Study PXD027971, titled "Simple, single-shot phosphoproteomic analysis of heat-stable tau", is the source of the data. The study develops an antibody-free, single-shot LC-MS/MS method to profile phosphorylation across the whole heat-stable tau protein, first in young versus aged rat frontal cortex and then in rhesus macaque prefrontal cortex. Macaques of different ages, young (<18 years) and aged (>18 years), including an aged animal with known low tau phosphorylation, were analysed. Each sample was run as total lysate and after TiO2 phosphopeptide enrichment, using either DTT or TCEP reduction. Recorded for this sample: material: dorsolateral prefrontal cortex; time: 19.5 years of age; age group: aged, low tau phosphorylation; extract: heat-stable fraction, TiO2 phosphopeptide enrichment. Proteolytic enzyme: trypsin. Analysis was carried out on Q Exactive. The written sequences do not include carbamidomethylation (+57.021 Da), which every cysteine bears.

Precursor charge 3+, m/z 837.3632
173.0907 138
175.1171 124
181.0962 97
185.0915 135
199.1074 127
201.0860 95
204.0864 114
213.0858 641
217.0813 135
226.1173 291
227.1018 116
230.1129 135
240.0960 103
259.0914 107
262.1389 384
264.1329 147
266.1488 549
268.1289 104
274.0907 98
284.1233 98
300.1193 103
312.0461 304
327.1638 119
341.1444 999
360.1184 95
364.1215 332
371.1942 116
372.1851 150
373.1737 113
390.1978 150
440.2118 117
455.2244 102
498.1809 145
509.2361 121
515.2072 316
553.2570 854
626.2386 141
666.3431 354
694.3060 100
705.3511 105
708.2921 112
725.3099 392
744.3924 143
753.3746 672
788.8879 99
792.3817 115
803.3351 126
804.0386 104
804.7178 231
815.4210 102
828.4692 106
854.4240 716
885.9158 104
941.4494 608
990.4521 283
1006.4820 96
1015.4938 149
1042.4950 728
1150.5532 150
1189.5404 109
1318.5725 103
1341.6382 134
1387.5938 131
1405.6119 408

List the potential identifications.
1) QSSPDQVS(+79.97)PVSEM(+15.99)TSTSLYQDK - 98%

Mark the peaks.
185.0915: internal SP
213.0858: internal PD
217.0813: internal SE
262.1389: y2
268.1289: y4-18^2
300.1193: internal SPD
341.1444: internal PDQ
372.1851: y3-18
373.1737: y3-17
390.1978: y3
440.2118: internal PDQV
498.1809: b5-17
515.2072: b5
553.2570: y4
626.2386: b6-17
666.3431: y5
694.3060: y12-18^2
725.3099: b7-17
753.3746: y6
854.4240: y7
941.4494: y8
1042.4950: y9
1189.5404: y10
1318.5725: y11
1387.5938: y12-18
1405.6119: y12

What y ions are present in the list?
y2, y3, y4, y5, y6, y7, y8, y9, y10, y11 and y12.

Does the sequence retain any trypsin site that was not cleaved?
No.